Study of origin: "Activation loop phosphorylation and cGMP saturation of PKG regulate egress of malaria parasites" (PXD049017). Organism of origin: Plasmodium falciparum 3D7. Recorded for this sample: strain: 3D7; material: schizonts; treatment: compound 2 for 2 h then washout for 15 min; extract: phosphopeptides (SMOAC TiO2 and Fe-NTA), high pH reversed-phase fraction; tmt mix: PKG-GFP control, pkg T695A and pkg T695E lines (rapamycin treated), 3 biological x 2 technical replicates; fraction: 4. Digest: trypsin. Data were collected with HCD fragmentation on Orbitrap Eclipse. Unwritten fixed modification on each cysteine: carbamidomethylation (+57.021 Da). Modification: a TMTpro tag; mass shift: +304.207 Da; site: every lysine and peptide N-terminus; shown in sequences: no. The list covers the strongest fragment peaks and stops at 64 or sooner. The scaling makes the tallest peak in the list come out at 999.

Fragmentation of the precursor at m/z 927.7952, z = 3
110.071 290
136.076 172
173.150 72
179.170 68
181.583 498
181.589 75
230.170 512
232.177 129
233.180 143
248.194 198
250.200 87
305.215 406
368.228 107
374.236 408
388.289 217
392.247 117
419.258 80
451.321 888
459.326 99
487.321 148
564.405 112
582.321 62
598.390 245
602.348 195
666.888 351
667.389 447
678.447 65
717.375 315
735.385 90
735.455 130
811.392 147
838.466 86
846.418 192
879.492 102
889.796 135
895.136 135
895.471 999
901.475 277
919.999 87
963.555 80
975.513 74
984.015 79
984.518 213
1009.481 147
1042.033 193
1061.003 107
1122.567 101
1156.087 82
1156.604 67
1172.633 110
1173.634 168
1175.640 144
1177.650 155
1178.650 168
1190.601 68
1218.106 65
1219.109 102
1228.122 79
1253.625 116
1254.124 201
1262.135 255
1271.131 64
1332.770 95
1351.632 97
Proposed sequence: S[Phospho]IDDEYINDNRVNNGNIK
P(correct): 0.99
PTMs: phosphorylation on S1 | Formula: C102[13C]14H188N29[15N]4O43P | Theoretical neutral mass: 2780.3627 Da | Explained intensity: 36% | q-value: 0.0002
Explained peaks: 451.321 (y1), 667.389 (y9^2 isotope), 305.215 (cleaved tag), 666.888 (y9^2), 717.375 (b4-98), 602.348 (b3-98), 846.418 (b5-98), 136.076 (immonium Y), 487.321 (b2-98), 1009.481 (b6-98), 811.392 (b11-98^2), 895.136 (precursor-98^3), 564.405 (y2), 1122.567 (b7-98), 1351.632 (b9-98), 1332.770 (y9), 963.555 (y6), 984.015 (y14^2), 975.513 (y14-17^2), 678.447 (y3)